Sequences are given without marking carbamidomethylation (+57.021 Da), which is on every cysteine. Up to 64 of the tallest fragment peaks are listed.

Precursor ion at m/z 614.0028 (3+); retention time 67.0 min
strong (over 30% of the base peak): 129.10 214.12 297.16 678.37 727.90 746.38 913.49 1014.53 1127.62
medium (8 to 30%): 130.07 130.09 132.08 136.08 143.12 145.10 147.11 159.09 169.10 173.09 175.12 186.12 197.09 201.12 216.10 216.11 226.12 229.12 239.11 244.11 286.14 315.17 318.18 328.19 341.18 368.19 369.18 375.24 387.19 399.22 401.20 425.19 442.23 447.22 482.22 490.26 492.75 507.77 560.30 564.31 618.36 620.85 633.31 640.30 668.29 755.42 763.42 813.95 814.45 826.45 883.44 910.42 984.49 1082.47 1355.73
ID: VNTAVDLITSAHKDISR
Estimated confidence: 0.99
Alternative assignments: none
PTMs: none
Molecular formula: C78H134N24O27
Mass error: +0.8 ppm
Cleavages seen: 13 of 16
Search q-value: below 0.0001
Measured neutral mass: 1838.987 Da
Stretches of unproven order: V1-N2, S10-A11, I15-S16
Labelled peaks:
  145.10 internal TA-28
  173.09 internal TA
  175.12 y1
  186.12 a2
  197.09 b2-17
  201.12 internal IS
  214.12 b2
  216.10 internal NT
  229.12 internal DL
  286.14 internal AVD
  297.16 b3-18
  315.17 b3
  328.19 internal VDL
  368.19 b4-18
  369.18 b4-17
  375.24 y3
  387.19 internal TAVD
  399.22 internal AVDL
  490.26 y4
  507.77 y9^2
  564.31 y10^2
  618.36 y5
  620.85 y11^2
  678.37 y12^2
  727.90 y13^2
  755.42 y6
  763.42 y14^2
  813.95 y15^2
  814.45 y15^2 iso1
  913.49 y8
  1127.62 y10
  1355.73 y12

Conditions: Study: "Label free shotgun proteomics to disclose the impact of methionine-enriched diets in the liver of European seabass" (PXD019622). Organism: Dicentrarchus labrax. Conditions of this sample: material: liver; time: 85 days of feeding. Protease used: trypsin. Spectra were acquired on Q Exactive.